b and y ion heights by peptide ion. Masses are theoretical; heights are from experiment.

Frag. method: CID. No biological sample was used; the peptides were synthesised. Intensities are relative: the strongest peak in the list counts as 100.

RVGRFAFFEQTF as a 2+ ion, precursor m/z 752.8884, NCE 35
256.177 / 1 (b2+), 267.134 / 9 (y2+), 313.198 / 2 (b3+), 395.193 / 4 (y3+), 417.740 / 9 (b7++), 469.299 / 11 (b4+), 491.275 / 23 (b8++), 524.235 / 5 (y4+)
555.796 / 100 (b9++), 596.793 / 4 (y9++), 616.368 / 6 (b5+), 619.825 / 45 (b10++), 625.304 / 7 (y10++), 670.349 / 65 (b11++), 671.304 / 26 (y5+), 674.838 / 6 (y11++)
687.405 / 5 (b6+), 818.372 / 17 (y6+), 834.473 / 5 (b7+), 889.409 / 10 (y7+), 981.542 / 4 (b8+), 1110.584 / 5 (b9+), 1192.579 / 3 (y9+), 1238.643 / 2 (b10+)
1249.600 / 12 (y10+), 1348.668 / 15 (y11+)

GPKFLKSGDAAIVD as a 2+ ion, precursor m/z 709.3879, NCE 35
233.113 / 2 (y2+), 283.176 / 2 (b3+), 346.197 / 1 (y3+), 379.732 / 4 (b7++), 417.234 / 3 (y4+), 430.245 / 2 (b4+), 488.271 / 1 (y5+), 501.274 / 3 (b10++)
536.793 / 10 (b11++), 543.329 / 14 (b5+), 593.335 / 63 (b12++), 603.298 / 2 (y6+), 632.351 / 5 (y12++), 642.869 / 100 (b13++), 660.320 / 2 (y7+), 671.424 / 8 (b6+)
680.877 / 10 (y13++), 747.352 / 1 (y8+), 758.456 / 3 (b7+), 815.477 / 2 (b8+), 875.447 / 4 (y9+), 930.504 / 5 (b9+), 988.531 / 4 (y10+), 1001.541 / 4 (b10+)
1072.579 / 6 (b11+), 1135.599 / 4 (y11+), 1185.663 / 7 (b12+)

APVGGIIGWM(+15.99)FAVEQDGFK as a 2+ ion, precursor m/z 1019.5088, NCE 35
351.203 / 13 (y3+), 382.208 / 2 (b5+), 466.230 / 21 (y4+), 495.293 / 18 (b6+), 594.288 / 11 (y5+), 608.377 / 26 (b7+), 665.398 / 9 (b8+), 687.313 / 1 (y11++)
723.331 / 39 (y6+), 772.366 / 3 (y13++), 822.399 / 25 (y7+), 828.908 / 1 (y14++), 851.477 / 15 (b9+), 857.419 / 2 (y15++), 885.930 / 12 (y16++), 893.436 / 20 (y8+)
935.464 / 10 (y17++), 983.990 / 16 (y18++), 998.513 / 24 (b10+), 1040.505 / 24 (y9+), 1145.581 / 11 (b11+), 1187.540 / 27 (y10+), 1216.618 / 12 (b12+), 1315.687 / 29 (b13+)
1373.620 / 24 (y11+), 1430.641 / 100 (y12+), 1444.729 / 15 (b14+), 1543.725 / 45 (y13+), 1572.788 / 16 (b15+), 1656.809 / 2 (y14+), 1687.815 / 16 (b16+), 1713.830 / 2 (y15+)
1744.836 / 2 (b17+), 1770.852 / 6 (y16+), 1869.920 / 2 (y17+), 1891.905 / 2 (b18+)